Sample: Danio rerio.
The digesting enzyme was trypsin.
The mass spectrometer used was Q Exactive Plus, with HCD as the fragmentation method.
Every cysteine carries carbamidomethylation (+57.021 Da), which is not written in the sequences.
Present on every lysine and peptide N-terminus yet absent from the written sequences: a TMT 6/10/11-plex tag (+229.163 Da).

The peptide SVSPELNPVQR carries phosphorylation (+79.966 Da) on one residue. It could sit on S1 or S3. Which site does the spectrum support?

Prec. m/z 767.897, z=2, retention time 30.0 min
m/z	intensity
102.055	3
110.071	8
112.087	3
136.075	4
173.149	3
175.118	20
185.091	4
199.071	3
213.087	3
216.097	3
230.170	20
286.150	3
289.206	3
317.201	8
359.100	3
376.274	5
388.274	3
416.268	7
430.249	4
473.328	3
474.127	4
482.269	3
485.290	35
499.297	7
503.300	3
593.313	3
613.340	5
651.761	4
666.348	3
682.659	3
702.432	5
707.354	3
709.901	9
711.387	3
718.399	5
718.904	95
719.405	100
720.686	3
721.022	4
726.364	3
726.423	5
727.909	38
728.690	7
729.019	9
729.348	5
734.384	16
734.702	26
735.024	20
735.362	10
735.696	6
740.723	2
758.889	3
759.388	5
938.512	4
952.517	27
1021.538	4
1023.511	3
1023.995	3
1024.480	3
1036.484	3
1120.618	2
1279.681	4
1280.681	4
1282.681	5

Compatible with b1 at 317.201 and b2 at 416.268: S3. Not compatible: S1. The peptide is SVS[Phospho]PELNPVQR, with the modification on S3.

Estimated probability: 0.99
Peak identities:
| m/z | ion |
|---|---|
| 102.055 | immonium E |
| 112.087 | immonium R-NH3 |
| 175.118 | y1 |
| 230.170 | intact tag |
| 286.150 | y2-NH3 |
| 289.206 | a1 |
| 317.201 | b1 |
| 388.274 | a2 |
| 416.268 | b2 |
| 482.269 | y4-NH3 |
| 485.290 | b3-H3PO4 |
| 499.297 | y4 |
| 613.340 | y5 |
| 711.387 | b5-H3PO4 |
| 718.904 | precursor-H3PO4++ |
| 719.405 | precursor-H3PO4++ iso1 |
| 726.423 | y6 |
| 758.889 | precursor-H2O++ |
| 759.388 | precursor-H2O++ iso1 |
| 938.512 | b7-H3PO4 |
| 952.517 | y8 |
| 1021.538 | y9-H3PO4 |
| 1036.484 | b7 |